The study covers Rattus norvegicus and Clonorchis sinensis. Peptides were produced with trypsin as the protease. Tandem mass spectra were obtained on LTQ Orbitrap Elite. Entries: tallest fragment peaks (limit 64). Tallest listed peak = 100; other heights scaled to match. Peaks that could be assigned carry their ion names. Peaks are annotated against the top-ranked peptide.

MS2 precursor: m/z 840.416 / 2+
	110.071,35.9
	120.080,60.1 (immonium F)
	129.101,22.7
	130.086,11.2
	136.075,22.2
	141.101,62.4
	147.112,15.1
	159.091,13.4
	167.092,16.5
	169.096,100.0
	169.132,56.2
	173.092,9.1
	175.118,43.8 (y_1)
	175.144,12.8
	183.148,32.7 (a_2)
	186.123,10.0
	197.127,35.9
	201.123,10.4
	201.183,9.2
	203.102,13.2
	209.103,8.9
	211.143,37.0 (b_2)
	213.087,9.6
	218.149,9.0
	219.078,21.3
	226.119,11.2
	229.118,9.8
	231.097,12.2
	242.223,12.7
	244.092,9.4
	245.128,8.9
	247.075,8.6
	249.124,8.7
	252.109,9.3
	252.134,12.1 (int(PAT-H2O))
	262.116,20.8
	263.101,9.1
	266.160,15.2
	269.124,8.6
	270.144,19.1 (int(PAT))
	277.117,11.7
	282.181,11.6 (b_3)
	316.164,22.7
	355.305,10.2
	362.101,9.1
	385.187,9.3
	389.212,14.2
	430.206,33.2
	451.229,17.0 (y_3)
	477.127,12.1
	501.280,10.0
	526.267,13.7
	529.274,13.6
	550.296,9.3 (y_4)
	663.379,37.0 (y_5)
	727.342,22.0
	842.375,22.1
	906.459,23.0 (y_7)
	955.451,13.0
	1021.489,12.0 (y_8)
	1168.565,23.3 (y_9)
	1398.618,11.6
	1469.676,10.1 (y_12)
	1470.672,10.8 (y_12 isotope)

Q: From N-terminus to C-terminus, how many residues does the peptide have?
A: Peptide length = 14 residues.

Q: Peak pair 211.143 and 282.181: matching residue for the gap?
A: The peaks are 71.038 apart, matching alanine (A) with residue mass 71.037.

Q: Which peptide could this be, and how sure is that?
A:
  LPATEFDQDLVFER (prob. 0.99)